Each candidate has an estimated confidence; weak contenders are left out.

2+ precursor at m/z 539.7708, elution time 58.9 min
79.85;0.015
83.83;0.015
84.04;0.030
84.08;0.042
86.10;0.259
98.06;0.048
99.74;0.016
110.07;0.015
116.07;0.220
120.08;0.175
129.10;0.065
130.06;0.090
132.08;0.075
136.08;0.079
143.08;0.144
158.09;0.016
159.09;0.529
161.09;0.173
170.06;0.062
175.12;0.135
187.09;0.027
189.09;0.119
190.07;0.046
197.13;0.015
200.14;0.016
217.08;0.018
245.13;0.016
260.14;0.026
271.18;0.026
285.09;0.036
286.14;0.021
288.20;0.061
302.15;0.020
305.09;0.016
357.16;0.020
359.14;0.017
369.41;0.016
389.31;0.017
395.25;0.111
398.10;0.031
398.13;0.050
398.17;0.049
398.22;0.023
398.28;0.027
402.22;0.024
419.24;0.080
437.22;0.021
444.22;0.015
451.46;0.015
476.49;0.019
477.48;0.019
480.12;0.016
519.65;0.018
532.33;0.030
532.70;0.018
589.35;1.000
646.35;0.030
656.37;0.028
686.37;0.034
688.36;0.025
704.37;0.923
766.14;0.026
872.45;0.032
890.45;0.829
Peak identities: [(175.12, "y1 +R"), (288.20, "y2 +L"), (419.24, "y3 +M"), (532.33, "y4 +L"), (589.35, "y5 +G"), (704.37, "y6 +D"), (890.45, "y7 +W"), (189.09, "b2 +ST"), (158.09, "y1-17"), (271.18, "y2-17"), (402.22, "y3-17"), (686.37, "y6-18"), (872.45, "y7-18"), (437.22, "y7-17^2+"), (357.16, "b3-18"), (161.09, "a2"), (245.13, "int LM"), (286.14, "int DGL"), (302.15, "int GLM"), (359.14, "int WDG"), (86.10, "L/I immonium"), (159.09, "W immonium")]
Proposed peptide: STWDGLMLR
Est. probability: 0.99
Molecular formula: C47H75N13O14S
Precursor mass error: -0.6 ppm
Bond coverage: 7 of 8
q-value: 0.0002
Protein match: Glucosidase II subunit alpha (G4M039)
Protein positions: 594-602
Neutral mass: 1077.527 Da
Order taken from the database: S1-T2

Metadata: The specimen is from Schistosoma mansoni. Conditions of this sample: material: esophageal fragment of adult worm; time: adult, 45 days after mouse infection. Peptides were produced with trypsin as the protease. The instrument in this experiment was Q Exactive HF.